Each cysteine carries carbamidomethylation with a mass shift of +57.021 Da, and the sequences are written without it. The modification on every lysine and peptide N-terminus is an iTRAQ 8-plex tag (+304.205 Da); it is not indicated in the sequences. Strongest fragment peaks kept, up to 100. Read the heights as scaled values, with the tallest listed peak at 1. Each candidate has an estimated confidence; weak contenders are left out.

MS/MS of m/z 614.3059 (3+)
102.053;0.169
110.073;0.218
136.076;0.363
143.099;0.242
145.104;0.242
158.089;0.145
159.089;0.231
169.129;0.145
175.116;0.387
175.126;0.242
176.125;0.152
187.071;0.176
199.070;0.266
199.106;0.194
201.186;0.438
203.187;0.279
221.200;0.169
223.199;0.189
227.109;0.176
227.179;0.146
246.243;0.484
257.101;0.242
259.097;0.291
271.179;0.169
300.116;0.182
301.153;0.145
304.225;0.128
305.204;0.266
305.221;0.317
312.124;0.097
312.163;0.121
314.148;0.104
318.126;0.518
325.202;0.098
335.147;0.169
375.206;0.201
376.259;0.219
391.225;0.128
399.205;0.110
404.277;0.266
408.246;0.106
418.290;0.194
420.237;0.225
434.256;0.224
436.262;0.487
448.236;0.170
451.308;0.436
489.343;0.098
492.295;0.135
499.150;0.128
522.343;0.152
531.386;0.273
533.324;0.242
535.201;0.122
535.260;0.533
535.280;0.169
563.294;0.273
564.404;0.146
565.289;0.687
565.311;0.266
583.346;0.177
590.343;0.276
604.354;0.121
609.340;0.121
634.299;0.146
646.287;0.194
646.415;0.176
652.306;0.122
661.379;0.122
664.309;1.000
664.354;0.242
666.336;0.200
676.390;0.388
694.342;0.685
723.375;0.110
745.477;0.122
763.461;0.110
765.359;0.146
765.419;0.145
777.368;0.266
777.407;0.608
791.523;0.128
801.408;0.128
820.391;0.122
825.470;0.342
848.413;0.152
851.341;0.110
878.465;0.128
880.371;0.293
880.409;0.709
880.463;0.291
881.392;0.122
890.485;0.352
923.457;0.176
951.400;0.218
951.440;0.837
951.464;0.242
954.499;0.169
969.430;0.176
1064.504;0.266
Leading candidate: MEEADALIESLCR, confident
PTMs: only the fixed ones
Chemical formula: C69[13C]7H129N20[15N]O27S2
Theoretical neutral mass: 1839.9013 Da
Bond coverage: 10 of 12
Species: Felis catus
Residues whose order the peaks leave open: M1-E2, A4-D5
Matched peaks: 175.116 -> y(1) | 335.147 -> y(2) | 448.236 -> y(3) | 535.260 -> y(4) | 664.309 -> y(5) | 777.407 -> y(6) | 890.485 -> y(7) | 565.289 -> b(2) | 694.342 -> b(3) | 880.409 -> b(5) | 951.440 -> b(6) | 1064.504 -> b(7) | 158.089 -> y(1)-NH3 | 318.126 -> y(2)-NH3 | 646.287 -> y(5)-H2O | 666.336 -> a(3)

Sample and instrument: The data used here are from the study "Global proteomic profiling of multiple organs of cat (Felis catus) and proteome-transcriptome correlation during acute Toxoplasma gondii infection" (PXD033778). Source organism: Felis catus. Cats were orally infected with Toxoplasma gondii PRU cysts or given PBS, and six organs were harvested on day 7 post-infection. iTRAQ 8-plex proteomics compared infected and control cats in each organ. Conditions of this sample: time: 7 days post-infection. Digest: trypsin. Measured on TripleTOF 5600.